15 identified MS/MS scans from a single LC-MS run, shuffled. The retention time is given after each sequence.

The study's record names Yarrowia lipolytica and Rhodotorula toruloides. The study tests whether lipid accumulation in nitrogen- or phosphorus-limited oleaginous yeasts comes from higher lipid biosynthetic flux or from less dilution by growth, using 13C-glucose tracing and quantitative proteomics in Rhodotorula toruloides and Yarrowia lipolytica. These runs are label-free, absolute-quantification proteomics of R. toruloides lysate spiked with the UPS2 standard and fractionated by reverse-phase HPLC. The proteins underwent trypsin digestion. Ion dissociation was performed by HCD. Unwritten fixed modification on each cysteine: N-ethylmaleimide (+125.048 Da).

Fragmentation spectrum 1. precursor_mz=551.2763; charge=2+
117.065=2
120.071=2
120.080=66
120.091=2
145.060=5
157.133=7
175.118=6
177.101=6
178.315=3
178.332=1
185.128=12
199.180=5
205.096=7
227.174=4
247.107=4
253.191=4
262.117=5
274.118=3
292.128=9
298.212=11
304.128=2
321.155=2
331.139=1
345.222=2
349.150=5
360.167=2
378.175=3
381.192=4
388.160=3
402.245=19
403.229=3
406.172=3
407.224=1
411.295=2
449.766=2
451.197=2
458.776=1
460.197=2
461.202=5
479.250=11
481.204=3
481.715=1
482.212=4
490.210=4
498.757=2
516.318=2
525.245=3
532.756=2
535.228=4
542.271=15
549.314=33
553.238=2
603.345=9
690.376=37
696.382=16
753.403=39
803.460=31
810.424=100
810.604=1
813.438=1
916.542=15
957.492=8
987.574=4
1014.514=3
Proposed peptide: SGFGGFFGGLR
How sure: 99%
What each peak is: a2 = 117.065, F immonium = 120.080, b2 = 145.060, y1 = 175.118, int GF-CO = 177.101, int GF = 205.096, int GFG = 262.117, b3-H2O = 274.118, b3 = 292.128, a4 = 321.155, b4-H2O = 331.139, y3 = 345.222, b4 = 349.150, a5 = 378.175, b5-H2O = 388.160, y4 = 402.245, b5 = 406.172, y9(2+) = 479.250, a6 = 525.245, b6-H2O = 535.228, p-H2O(2+) = 542.271, y5 = 549.314, b6 = 553.238, y6 = 696.382, y7 = 753.403, y8 = 810.424, y9 = 957.492, y10 = 1014.514
Looks chimeric with: LAILSSLVER/2 at m/z 550.84, with b2 = 185.128, b3 = 298.212, y3 = 403.229, b4 = 411.295, y5 = 603.345, y6 = 690.376, y7 = 803.460, y8 = 916.542
RT: 75.1 min

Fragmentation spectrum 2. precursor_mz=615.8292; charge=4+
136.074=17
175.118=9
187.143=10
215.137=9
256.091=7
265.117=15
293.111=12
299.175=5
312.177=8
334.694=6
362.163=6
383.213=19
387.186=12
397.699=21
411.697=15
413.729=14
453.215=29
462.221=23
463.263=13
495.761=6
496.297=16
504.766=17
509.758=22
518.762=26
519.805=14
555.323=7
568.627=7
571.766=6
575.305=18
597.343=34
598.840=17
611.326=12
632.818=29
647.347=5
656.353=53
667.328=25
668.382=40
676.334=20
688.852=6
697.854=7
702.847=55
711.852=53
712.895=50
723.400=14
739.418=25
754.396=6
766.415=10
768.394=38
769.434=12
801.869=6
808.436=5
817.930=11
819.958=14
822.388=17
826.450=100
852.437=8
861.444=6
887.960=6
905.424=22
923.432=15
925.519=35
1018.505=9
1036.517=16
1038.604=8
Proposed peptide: YEVHHGVTILDSALVSAATLAHR
How sure: 99%
What each peak is: Y immonium = 136.074, y1 = 175.118, int TI-CO = 187.143, int TI = 215.137, a2 = 265.117, b2 = 293.111, y5(2+) = 299.175, y2 = 312.177, y6(2+) = 334.694, b6(2+) = 362.163, y3 = 383.213, int LDSA = 387.186, b7(2+) = 411.697, y8(2+) = 413.729, b8-H2O(2+) = 453.215, b8(2+) = 462.221, y9(2+) = 463.263, y4 = 496.297, b9-H2O(2+) = 509.758, b9(2+) = 518.762, y10(2+) = 519.805, y11(2+) = 555.323, b10(2+) = 575.305, y5 = 597.343, y12(2+) = 598.840, p-H2O(4+) = 611.326, b11(2+) = 632.818, y13-H2O(2+) = 647.347, y13(2+) = 656.353, b12-H2O(2+) = 667.328, y6 = 668.382, b12(2+) = 676.334, b13-H2O(2+) = 702.847, b13(2+) = 711.852, y14(2+) = 712.895, y21(3+) = 723.400, y7 = 739.418, y22(3+) = 766.415, b14(2+) = 768.394, y15(2+) = 769.434, y8-H2O = 808.436, b15(2+) = 817.930, y16(2+) = 819.958, b7 = 822.388, y8 = 826.450, b16-H2O(2+) = 852.437, b16(2+) = 861.444, b17-H2O(2+) = 887.960, b8-H2O = 905.424, b8 = 923.432, y9 = 925.519, b9-H2O = 1018.505, b9 = 1036.517, y10 = 1038.604
RT: 75.5 min

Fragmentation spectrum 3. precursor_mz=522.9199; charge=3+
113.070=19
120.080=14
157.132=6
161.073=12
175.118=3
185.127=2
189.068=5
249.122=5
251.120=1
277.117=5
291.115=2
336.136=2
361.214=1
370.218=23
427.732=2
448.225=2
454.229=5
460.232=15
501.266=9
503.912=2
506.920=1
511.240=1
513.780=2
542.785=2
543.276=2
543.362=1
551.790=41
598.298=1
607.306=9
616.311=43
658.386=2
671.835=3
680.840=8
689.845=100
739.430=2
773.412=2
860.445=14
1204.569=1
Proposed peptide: GMFETFDHSAIRR
How sure: 99%
What each peak is: F immonium = 120.080, int AI-CO = 157.132, a2 = 161.073, y1 = 175.118, int AI = 185.127, b2 = 189.068, int TF = 249.122, int FE = 277.117, b3 = 336.136, y6-H2O(2+) = 361.214, y6(2+) = 370.218, y7(2+) = 427.732, y11(3+) = 460.232, y8(2+) = 501.266, y12(3+) = 503.912, y9-H2O(2+) = 542.785, y9-NH3(2+) = 543.276, y9(2+) = 551.790, y10-H2O(2+) = 607.306, y10(2+) = 616.311, y11-H2O(2+) = 680.840, y11(2+) = 689.845, y6 = 739.430
RT: 47.3 min

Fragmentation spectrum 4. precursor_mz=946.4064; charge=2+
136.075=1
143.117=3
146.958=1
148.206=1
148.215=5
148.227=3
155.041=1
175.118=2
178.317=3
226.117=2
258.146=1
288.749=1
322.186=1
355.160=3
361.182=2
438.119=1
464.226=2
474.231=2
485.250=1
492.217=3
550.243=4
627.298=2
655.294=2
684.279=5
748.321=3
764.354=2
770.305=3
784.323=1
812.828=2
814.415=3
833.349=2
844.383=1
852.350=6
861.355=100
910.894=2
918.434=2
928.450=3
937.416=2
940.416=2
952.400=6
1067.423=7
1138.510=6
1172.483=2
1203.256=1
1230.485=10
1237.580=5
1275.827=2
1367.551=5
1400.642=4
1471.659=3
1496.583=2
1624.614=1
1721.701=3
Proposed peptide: AVPGAEHYDGMVDCFR
How sure: 99%
What each peak is: Y immonium = 136.075, a2 = 143.117, y1 = 175.118, int PGA = 226.117, y2 = 322.186, int PGAE = 355.160, int PGAEH = 492.217, y3 = 550.243, y10(2+) = 684.279, y12(2+) = 784.323, y13(2+) = 812.828, y14-H2O(2+) = 852.350, y14(2+) = 861.355, y15(2+) = 910.894, b9 = 940.416, y7 = 952.400, y8 = 1067.423, y9 = 1230.485, y10 = 1367.551, y11 = 1496.583, y14 = 1721.701
RT: 63.3 min

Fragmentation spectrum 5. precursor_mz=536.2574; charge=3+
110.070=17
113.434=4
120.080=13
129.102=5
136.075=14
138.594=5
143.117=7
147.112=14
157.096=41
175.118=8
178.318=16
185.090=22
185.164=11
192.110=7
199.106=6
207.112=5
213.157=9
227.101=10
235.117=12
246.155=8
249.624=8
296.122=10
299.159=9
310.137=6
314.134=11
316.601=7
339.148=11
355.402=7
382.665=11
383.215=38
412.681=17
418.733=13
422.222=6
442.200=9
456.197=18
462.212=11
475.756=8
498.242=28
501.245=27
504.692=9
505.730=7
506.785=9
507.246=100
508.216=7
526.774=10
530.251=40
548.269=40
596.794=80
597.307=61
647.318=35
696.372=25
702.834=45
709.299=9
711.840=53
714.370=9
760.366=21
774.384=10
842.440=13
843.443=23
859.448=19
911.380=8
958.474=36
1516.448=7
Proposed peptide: SPETPHDFVVDHAR
How sure: 99%
What each peak is: H immonium = 110.070, F immonium = 120.080, a2 = 157.096, y1 = 175.118, b2 = 185.090, y3(2+) = 192.110, int TP = 199.106, int PE = 227.101, int PH = 235.117, y2 = 246.155, y4(2+) = 249.624, b3-H2O = 296.122, y5(2+) = 299.159, b3 = 314.134, b7(2+) = 382.665, y3 = 383.215, y7(2+) = 422.222, b8(2+) = 456.197, y4 = 498.242, b9(2+) = 505.730, y13(3+) = 507.246, p-H2O(3+) = 530.251, y9(2+) = 548.269, y10(2+) = 596.794, y5 = 597.307, y11(2+) = 647.318, y6 = 696.372, y12-H2O(2+) = 702.834, y12(2+) = 711.840, y13(2+) = 760.366, y7 = 843.443, b8 = 911.380, y8 = 958.474
RT: 35.7 min

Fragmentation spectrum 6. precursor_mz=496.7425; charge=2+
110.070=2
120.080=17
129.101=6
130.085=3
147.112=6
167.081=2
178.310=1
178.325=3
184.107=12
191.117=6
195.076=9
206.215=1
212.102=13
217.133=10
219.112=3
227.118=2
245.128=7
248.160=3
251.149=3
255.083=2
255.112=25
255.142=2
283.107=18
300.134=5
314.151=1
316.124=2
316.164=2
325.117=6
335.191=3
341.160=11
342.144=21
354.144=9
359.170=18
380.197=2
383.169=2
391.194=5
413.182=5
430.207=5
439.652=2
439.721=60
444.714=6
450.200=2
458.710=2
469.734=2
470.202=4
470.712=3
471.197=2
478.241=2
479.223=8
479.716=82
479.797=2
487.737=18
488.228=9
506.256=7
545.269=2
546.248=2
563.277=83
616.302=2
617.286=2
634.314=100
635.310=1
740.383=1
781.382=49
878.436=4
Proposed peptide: NPFAGGNSTK
How sure: 99%
What each peak is: F immonium = 120.080, y1-H2O = 129.101, y1-NH3 = 130.085, y1 = 147.112, a2 = 184.107, int FA-CO = 191.117, b2-NH3 = 195.076, b2 = 212.102, int PF-CO = 217.133, int FA = 219.112, int PF = 245.128, y2 = 248.160, int GGNS = 316.124, int PFA = 316.164, y3 = 335.191, b3-H2O = 341.160, b3-NH3 = 342.144, b3 = 359.170, y8(2+) = 391.194, b4-NH3 = 413.182, b4 = 430.207, y9(2+) = 439.721, b5-NH3 = 470.202, p-H2O(2+) = 487.737, p-NH3(2+) = 488.228, y5 = 506.256, y6-H2O = 545.269, y6-NH3 = 546.248, y6 = 563.277, y7-H2O = 616.302, y7-NH3 = 617.286, y7 = 634.314, y8 = 781.382, y9 = 878.436
RT: 20.1 min

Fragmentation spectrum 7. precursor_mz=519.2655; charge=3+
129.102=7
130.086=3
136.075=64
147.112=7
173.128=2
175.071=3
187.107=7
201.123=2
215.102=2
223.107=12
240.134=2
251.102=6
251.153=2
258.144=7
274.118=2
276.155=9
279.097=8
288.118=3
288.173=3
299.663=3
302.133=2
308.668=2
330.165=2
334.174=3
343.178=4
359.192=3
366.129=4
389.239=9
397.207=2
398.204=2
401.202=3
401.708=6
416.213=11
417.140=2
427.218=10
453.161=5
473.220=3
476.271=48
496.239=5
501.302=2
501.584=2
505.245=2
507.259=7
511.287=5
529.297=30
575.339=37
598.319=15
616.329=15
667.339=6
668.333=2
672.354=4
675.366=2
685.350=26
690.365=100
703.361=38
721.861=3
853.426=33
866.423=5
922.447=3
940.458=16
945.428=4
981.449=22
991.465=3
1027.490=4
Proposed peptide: KTEGLSSYDVSLEK
How sure: 99%
What each peak is: y1-H2O = 129.102, y1-NH3 = 130.086, Y immonium = 136.075, y1 = 147.112, int LS-CO = 173.128, int SS = 175.071, int VS = 187.107, int LS = 201.123, int DV = 215.102, int SY-CO = 223.107, int SY = 251.102, y2-H2O = 258.144, y2 = 276.155, int YD = 279.097, int TEG = 288.118, y5(2+) = 288.173, b6-H2O(2+) = 299.663, int DVS = 302.133, b6(2+) = 308.668, int SLE = 330.165, b7-H2O(2+) = 343.178, b3 = 359.192, int SYD = 366.129, y3 = 389.239, b4-H2O = 398.204, int TEGL = 401.202, b4 = 416.213, y7(2+) = 427.218, int SSYD = 453.161, y4 = 476.271, a5 = 501.302, y9-H2O(2+) = 505.245, b5-H2O = 511.287, b5 = 529.297, y5 = 575.339, b6-H2O = 598.319, b6 = 616.329, y6-H2O = 672.354, a7 = 675.366, b7-H2O = 685.350, y6 = 690.365, b7 = 703.361, y7 = 853.426, b8 = 866.423, y8-H2O = 922.447, y8 = 940.458, b9 = 981.449, y9 = 1027.490
RT: 43.5 min

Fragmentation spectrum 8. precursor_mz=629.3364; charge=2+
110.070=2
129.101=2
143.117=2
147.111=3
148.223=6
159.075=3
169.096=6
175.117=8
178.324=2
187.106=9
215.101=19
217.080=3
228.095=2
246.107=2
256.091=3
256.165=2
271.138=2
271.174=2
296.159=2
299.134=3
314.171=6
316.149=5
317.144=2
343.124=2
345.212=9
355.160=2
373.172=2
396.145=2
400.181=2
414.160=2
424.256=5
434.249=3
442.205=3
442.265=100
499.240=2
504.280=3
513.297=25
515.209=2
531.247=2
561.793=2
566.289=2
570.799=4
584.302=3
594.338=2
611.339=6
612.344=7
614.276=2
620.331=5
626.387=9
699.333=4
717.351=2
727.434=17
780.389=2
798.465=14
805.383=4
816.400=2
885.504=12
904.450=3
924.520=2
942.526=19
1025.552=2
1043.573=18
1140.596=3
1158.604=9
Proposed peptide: VDTGSATLAPPTK
How sure: 99%
What each peak is: y1-H2O = 129.101, y1 = 147.111, int TG = 159.075, int AP = 169.096, a2 = 187.106, b2 = 215.101, int DT = 217.080, int TGS-H2O = 228.095, int TGS = 246.107, int PPT = 296.159, b3 = 316.149, int TGSA = 317.144, y3 = 345.212, b4-H2O = 355.160, b4 = 373.172, y4-H2O = 424.256, y9-H2O(2+) = 434.249, y4 = 442.265, y5 = 513.297, b6 = 531.247, y12-H2O(2+) = 570.799, b7-H2O = 614.276, p-H2O(2+) = 620.331, y6 = 626.387, y7 = 727.434, y8 = 798.465, b9 = 816.400, y9 = 885.504, y10-H2O = 924.520, y10 = 942.526, y11-H2O = 1025.552, y11 = 1043.573, y12-H2O = 1140.596, y12 = 1158.604
RT: 36.3 min

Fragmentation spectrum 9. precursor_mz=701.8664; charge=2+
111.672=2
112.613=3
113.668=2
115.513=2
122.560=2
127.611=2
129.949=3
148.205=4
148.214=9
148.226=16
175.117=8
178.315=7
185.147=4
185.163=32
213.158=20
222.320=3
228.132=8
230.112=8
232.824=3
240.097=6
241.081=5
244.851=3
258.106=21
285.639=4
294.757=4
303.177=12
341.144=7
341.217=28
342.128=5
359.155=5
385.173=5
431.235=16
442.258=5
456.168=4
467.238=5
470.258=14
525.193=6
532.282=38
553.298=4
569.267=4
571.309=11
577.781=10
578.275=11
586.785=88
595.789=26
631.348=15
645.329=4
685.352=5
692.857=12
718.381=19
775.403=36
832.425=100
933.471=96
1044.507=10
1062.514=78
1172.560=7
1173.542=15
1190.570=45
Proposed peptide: LVQETGGSVTQQR
How sure: 99%
What each peak is: y1 = 175.117, a2 = 185.163, b2 = 213.158, int VQ = 228.132, int TQ = 230.112, int QE-H2O = 240.097, int QE = 258.106, y2 = 303.177, int QET-H2O = 341.144, b3 = 341.217, int QET = 359.155, y3 = 431.235, y9(2+) = 467.238, b4 = 470.258, y4 = 532.282, b5-H2O = 553.298, b5 = 571.309, y11-H2O(2+) = 586.785, y11(2+) = 595.789, y5 = 631.348, y12(2+) = 645.329, b7 = 685.352, p-H2O(2+) = 692.857, y6 = 718.381, y7 = 775.403, y8 = 832.425, y9 = 933.471, y10-H2O = 1044.507, y10 = 1062.514, y11-H2O = 1172.560, y11-NH3 = 1173.542, y11 = 1190.570
RT: 23.5 min

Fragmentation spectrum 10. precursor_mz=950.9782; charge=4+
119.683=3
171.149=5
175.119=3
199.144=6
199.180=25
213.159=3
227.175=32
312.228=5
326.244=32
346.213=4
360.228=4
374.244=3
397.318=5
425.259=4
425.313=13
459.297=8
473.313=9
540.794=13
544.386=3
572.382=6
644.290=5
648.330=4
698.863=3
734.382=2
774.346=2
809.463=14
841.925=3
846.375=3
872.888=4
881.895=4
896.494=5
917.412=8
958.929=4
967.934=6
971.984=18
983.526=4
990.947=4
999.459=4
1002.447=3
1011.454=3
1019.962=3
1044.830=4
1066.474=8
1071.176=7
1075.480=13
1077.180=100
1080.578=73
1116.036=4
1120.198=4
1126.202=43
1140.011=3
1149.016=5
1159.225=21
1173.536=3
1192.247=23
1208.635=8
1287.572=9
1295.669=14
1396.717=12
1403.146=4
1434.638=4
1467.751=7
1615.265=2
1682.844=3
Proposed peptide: LIVVFPGGGRPAYGADSSNPYGSAATSQPSSPSTVHIR
How sure: 99%
What each peak is: int VV-CO = 171.149, y1 = 175.119, int VV = 199.144, a2 = 199.180, int IV = 213.159, b2 = 227.175, int IVV = 312.228, b3 = 326.244, int VVF = 346.213, a4 = 397.318, y3 = 425.259, b4 = 425.313, int IVVF = 459.297, y10(2+) = 540.794, a5 = 544.386, b5 = 572.382, y13(2+) = 698.863, y14(2+) = 734.382, y7 = 809.463, y17(2+) = 841.925, y8 = 896.494, y19(2+) = 971.984, y9 = 983.526, y32(3+) = 1044.830, y33(3+) = 1077.180, y10 = 1080.578, y22(2+) = 1116.036, y34(3+) = 1126.202, y35(3+) = 1159.225, y36(3+) = 1192.247, y11 = 1208.635, y12 = 1295.669, y13 = 1396.717, y28(2+) = 1403.146, y14 = 1467.751, y33(2+) = 1615.265, y17 = 1682.844
RT: 64.6 min

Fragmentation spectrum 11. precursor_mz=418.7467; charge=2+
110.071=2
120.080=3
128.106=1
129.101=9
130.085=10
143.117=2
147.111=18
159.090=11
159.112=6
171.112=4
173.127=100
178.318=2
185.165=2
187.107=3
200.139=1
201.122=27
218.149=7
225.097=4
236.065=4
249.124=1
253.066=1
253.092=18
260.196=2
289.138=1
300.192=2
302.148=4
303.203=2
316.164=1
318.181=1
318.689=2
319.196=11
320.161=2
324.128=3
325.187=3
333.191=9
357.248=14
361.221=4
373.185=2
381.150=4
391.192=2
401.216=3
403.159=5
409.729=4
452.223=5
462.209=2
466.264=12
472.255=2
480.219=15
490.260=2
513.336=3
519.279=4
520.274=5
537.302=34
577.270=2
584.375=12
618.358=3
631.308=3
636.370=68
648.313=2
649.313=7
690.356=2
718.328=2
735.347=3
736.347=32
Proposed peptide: SLVAFTAK
How sure: 99%
What each peak is: F immonium = 120.080, y1-H2O = 129.101, y1-NH3 = 130.085, int VA-CO = 143.117, y1 = 147.111, int VA = 171.112, a2 = 173.127, y2-H2O = 200.139, b2 = 201.122, y2 = 218.149, int FT = 249.124, b3 = 300.192, int AFT-H2O = 302.148, int VAF = 318.181, y6(2+) = 318.689, y3 = 319.196, int AFT = 320.161, y4 = 466.264, y5-NH3 = 520.274, y5 = 537.302, y6-H2O = 618.358, y6 = 636.370
RT: 46.3 min

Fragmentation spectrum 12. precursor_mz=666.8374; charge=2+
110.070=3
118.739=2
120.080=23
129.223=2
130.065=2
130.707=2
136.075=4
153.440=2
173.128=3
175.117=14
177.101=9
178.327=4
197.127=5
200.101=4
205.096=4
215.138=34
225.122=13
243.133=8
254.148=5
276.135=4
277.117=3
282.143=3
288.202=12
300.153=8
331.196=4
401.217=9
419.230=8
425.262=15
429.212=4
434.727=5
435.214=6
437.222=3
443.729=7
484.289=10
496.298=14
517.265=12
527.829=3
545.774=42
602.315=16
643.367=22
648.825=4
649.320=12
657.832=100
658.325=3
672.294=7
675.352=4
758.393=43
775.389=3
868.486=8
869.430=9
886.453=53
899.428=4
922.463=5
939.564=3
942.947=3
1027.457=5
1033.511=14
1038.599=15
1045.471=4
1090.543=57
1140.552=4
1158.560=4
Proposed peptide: ELGFQDFAHLR
How sure: 99%
What each peak is: H immonium = 110.070, F immonium = 120.080, y1 = 175.117, int GF-CO = 177.101, int GF = 205.096, a2 = 215.138, b2-H2O = 225.122, b2 = 243.133, int FQ = 276.135, b3-H2O = 282.143, y2 = 288.202, b3 = 300.153, y3 = 425.262, b4-H2O = 429.212, y7-H2O(2+) = 434.727, y7-NH3(2+) = 435.214, y7(2+) = 443.729, y4 = 496.298, y8(2+) = 517.265, y9(2+) = 545.774, y10(2+) = 602.315, y5 = 643.367, p-H2O(2+) = 657.832, p-NH3(2+) = 658.325, b6-H2O = 672.294, y6 = 758.393, y7-NH3 = 869.430, y7 = 886.453, b9-H2O = 1027.457, y8 = 1033.511, b9 = 1045.471, y9 = 1090.543, b10-H2O = 1140.552, b10 = 1158.560
RT: 66.7 min

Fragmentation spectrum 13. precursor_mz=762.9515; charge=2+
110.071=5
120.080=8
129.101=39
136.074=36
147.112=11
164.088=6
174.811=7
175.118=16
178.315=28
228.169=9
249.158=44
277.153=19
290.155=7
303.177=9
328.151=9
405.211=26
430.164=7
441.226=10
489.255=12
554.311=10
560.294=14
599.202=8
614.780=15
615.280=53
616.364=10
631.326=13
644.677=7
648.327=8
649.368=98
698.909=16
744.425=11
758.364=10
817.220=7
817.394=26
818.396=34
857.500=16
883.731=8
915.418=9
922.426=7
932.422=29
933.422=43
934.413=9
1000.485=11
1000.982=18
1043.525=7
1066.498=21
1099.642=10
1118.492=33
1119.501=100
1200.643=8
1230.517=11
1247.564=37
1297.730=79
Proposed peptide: KVPTELIQVGDVVK
How sure: 99%
What each peak is: y1-H2O = 129.101, y1 = 147.112, b2 = 228.169, int PTE = 328.151, int PTELI = 554.311, y6 = 616.364, y12(2+) = 649.368, y13(2+) = 698.909, y7 = 744.425, y8 = 857.500, y10 = 1099.642, y12 = 1297.730
Looks chimeric with: YLQWDGEAAWQR/2 at m/z 761.86, with y1 = 175.118, b2 = 277.153, y2 = 303.177, b3 = 405.211, y3 = 489.255, y4 = 560.294, y5 = 631.326, y7 = 817.394, y8 = 932.422, y9 = 1118.492
RT: 62.2 min

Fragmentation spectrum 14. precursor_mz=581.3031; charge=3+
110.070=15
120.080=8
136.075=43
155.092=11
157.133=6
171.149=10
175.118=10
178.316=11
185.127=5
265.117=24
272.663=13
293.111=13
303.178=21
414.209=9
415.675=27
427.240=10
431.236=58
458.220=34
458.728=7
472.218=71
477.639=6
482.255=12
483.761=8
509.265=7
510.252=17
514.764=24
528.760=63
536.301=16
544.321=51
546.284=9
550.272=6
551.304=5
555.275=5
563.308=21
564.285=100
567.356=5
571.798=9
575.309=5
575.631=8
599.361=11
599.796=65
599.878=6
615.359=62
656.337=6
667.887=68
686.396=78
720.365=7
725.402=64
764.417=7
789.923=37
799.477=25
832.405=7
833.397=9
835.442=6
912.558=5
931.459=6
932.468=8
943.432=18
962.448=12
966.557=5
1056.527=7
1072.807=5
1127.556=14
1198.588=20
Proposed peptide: YEDHRELLAAIQAGR
How sure: 99%
What each peak is: H immonium = 110.070, Y immonium = 136.075, int LA-CO = 157.133, y1 = 175.118, int LA = 185.127, a2 = 265.117, y5(2+) = 272.663, b2 = 293.111, y3 = 303.178, y4-NH3 = 414.209, b6(2+) = 415.675, y4 = 431.236, b7(2+) = 472.218, b8(2+) = 528.760, y5 = 544.321, b9-H2O(2+) = 555.275, b9(2+) = 564.285, p-H2O(3+) = 575.309, p-NH3(3+) = 575.631, y11(2+) = 599.361, b10(2+) = 599.796, y6 = 615.359, b11(2+) = 656.337, y12(2+) = 667.887, y7 = 686.396, b12(2+) = 720.365, y13(2+) = 725.402, y14(2+) = 789.923, y8 = 799.477, y9 = 912.558, b7 = 943.432, b9 = 1127.556, b10 = 1198.588
RT: 49.6 min

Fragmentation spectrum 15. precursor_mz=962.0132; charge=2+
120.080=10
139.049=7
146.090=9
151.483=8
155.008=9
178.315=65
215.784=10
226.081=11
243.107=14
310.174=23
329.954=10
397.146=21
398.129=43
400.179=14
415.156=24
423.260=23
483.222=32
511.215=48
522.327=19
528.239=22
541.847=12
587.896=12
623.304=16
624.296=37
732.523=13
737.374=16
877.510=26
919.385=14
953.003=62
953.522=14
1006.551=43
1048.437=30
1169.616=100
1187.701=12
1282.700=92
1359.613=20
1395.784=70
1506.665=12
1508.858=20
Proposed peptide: QNGDILLYENQLVLYK
How sure: 99%
What each peak is: b2-NH3 = 226.081, b2 = 243.107, y2 = 310.174, b4-H2O = 397.146, b4-NH3 = 398.129, int NGDI = 400.179, b4 = 415.156, y3 = 423.260, b5-NH3 = 511.215, y4 = 522.327, b5 = 528.239, b6-NH3 = 624.296, b7-NH3 = 737.374, y7 = 877.510, p-H2O(2+) = 953.003, y8 = 1006.551, y9 = 1169.616, y10 = 1282.700, y11 = 1395.784, y12 = 1508.858
RT: 79.5 min